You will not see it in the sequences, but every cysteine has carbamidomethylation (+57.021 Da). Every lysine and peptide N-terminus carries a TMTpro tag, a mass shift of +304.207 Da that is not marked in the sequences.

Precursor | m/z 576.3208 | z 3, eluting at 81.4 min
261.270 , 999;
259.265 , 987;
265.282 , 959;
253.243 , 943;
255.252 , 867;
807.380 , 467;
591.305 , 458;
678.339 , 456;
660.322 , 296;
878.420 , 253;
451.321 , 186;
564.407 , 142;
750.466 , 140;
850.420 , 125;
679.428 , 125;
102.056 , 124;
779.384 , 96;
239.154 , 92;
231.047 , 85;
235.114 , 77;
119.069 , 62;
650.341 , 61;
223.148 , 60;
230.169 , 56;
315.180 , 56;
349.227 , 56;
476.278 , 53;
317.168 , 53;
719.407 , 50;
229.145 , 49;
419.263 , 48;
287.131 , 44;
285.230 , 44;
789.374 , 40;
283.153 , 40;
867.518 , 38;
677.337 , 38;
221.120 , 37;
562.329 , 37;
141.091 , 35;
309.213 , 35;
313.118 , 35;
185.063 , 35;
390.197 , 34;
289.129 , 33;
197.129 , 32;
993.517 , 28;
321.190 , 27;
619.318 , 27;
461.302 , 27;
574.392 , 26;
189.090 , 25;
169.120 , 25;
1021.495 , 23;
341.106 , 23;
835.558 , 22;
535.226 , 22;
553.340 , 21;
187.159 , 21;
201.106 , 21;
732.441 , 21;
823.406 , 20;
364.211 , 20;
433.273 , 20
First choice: GGGDSEAVADIK
Est. probability: 0.99
Mods: only the fixed ones
Chemical formula: C61[13C]14H125N15[15N]4O26
Precursor mass error: +0.7 ppm
Intensity explained: 32%
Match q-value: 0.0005
Stretches of unproven order: G1-G2
What each peak is: 807.38 -> b6, 591.31 -> b4, 678.34 -> b5, 660.32 -> b5-H2O, 878.42 -> b7, 451.32 -> y1, 564.41 -> y2, 750.47 -> y4, 850.42 -> a7, 679.43 -> y3, 102.06 -> imm(E), 779.38 -> a6, 650.34 -> a5, 476.28 -> b3, 419.26 -> b2, 789.37 -> b6-H2O

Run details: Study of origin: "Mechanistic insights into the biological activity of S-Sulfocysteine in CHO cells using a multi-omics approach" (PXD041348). Sample source (organism): Cricetulus griseus. Cleaved with trypsin. The experiment used timsTOF Pro as its mass spectrometer.